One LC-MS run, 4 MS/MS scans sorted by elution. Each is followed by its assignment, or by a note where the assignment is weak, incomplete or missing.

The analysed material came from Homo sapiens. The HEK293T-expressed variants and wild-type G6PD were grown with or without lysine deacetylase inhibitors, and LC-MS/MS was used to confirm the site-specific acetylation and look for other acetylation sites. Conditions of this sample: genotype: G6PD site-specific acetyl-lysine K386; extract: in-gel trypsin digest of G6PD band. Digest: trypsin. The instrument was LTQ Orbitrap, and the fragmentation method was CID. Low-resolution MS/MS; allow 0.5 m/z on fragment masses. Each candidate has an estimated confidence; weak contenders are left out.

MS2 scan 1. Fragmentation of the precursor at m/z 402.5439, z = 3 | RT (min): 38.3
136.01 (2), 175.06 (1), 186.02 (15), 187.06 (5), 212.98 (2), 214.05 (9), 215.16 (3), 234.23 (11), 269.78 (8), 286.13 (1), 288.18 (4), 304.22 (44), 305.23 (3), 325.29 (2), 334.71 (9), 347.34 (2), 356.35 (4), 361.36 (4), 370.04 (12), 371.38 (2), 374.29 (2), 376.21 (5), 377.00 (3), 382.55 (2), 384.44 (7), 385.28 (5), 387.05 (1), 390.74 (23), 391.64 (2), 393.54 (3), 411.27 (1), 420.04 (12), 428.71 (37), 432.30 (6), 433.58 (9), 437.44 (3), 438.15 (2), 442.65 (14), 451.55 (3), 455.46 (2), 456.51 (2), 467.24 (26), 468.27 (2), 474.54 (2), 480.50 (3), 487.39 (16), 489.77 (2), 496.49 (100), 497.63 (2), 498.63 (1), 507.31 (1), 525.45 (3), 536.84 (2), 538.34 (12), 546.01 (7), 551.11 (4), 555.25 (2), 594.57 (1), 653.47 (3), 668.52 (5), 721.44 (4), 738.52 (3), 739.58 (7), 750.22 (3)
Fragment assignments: 234.23 [y3(2+)]; 304.22 [y2]; 334.71 [b6(2+)]; 370.04 [b7(2+)]; 432.30 [y7(2+)]; 442.65 [b8-H2O(2+)]; 467.24 [y3]; 468.27 [y3 M+1]; 487.39 [y8-H2O(2+)]; 496.49 [y8(2+)]; 538.34 [y4]; 546.01 [y9(2+)]; 653.47 [y5]; 668.52 [b6]; 739.58 [b7]
Ranking:
1) N[Deamidated]VKLPDAYER (0.90)
Backbone bonds with an ion: 7 of 9
From protein: Glucose-6-phosphate 1-dehydrogenase (G6PD, P11413)
Protein positions: 430-439
Taxon: Homo sapiens

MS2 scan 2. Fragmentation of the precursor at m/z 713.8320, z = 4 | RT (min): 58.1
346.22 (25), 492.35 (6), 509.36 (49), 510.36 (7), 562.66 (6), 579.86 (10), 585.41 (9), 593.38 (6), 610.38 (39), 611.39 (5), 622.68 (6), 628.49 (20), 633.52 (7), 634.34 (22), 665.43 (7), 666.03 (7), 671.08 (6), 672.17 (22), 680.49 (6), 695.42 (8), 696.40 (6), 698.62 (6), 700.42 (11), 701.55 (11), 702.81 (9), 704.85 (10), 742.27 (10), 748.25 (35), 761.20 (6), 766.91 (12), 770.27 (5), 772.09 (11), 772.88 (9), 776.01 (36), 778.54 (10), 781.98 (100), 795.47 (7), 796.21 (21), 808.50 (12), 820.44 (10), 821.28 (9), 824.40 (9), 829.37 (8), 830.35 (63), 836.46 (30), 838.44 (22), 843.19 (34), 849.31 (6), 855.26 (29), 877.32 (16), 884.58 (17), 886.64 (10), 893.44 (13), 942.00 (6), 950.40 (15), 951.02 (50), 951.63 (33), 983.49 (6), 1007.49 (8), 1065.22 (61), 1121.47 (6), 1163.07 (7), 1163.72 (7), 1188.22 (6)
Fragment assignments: 346.22 [y3]; 509.36 [y4]; 510.36 [y4 M+1]; 593.38 [y5-NH3]; 610.38 [y5]; 611.39 [y5 M+1]; 634.34 [b16(3+)]; 665.43 [b11(2+)]; 672.17 [b17(3+)]; 700.42 [b6-NH3]; 748.25 [b19(3+)]; 778.54 [b13(2+)]; 781.98 [b20(3+)]; 820.44 [y7-H2O]; 830.35 [y21(3+)]; 836.46 [b21(3+)]; 838.44 [y7]; 843.19 [b14(2+)]; 855.26 [b22(3+)]; 886.64 [b15(2+)]; 893.44 [a8 or b23(3+)]; 942.00 [b16-H2O(2+)]; 951.02 [b16(2+)]; 951.63 [y8]; 1007.49 [b17(2+)]; 1065.22 [b18(2+)]; 1121.47 [b19(2+)]; 1163.07 [b20-H2O(2+)]
Ranking:
1) MMTKKPGM[Oxidation]FFNPEESELDLTYGNR isolated at M+1 (0.50)
2) M[Oxidation]MTKKPGMFFNPEESELDLTYGNR isolated at M+1 (0.25)
3) MM[Oxidation]TKKPGMFFNPEESELDLTYGNR isolated at M+1 (0.20)
From protein: Glucose-6-phosphate 1-dehydrogenase (G6PD, P11413)
Protein positions: 404-427
Taxon: Homo sapiens

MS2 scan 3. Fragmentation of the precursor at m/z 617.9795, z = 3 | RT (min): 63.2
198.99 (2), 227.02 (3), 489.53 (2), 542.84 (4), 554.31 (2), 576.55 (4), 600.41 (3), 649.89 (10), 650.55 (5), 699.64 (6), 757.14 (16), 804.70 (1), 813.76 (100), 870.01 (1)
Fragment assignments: 227.02 [b2]; 489.53 [y8(2+)]; 542.84 [y13(3+)]; 554.31 [b5]; 576.55 [y9(2+)]; 649.89 [y10(2+)]; 699.64 [y11(2+)]; 757.14 [y12(2+)]; 813.76 [y13(2+)]
Ranking:
1) LILDVFC[Propionamide]GSQM[Oxidation]HFVR (0.80)

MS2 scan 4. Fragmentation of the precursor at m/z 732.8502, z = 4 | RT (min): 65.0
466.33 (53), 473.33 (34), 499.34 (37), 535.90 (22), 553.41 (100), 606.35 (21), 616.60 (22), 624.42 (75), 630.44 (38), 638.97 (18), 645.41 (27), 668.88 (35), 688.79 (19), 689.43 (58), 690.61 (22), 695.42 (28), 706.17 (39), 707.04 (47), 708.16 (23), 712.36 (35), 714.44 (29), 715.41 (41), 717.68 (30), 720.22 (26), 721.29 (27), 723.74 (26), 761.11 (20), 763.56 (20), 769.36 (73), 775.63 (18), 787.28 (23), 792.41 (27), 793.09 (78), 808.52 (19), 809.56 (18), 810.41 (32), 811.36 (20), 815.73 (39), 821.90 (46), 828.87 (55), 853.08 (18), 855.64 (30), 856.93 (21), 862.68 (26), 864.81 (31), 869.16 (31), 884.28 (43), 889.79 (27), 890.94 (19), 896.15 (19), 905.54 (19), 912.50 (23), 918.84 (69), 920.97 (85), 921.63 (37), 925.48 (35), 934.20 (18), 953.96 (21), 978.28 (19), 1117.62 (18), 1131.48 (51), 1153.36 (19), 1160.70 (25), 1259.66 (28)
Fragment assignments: 466.33 [y3]; 553.41 [y4]; 606.35 [y5-H2O]; 624.42 [y5]; 668.88 [b17(3+)]; 695.42 [y6]; 769.36 [b20(3+)]; 792.41 [y7-H2O]; 793.09 [b13(2+)]; 810.41 [y7]; 811.36 [y7 M+1]; 821.90 [b22(3+)]; 828.87 [b14(2+)]; 856.93 [b15(2+)]; 918.84 [b24(3+)]; 920.97 [b16(2+)]; 925.48 [y8]; 1117.62 [b19(2+)]; 1153.36 [b20(2+)]
Ranking:
1) LKLEDFFARN[Deamidated]SYVAGQYDDAASYQR (0.60)
2) LKLEDFFAR[Deamidated]NSYVAGQYDDAASYQR (0.20)
3) LKLEDFFARNSYVAGQ[Deamidated]YDDAASYQR (0.05)
From protein: Glucose-6-phosphate 1-dehydrogenase (G6PD, P11413)
Protein positions: 96-120
Taxon: Homo sapiens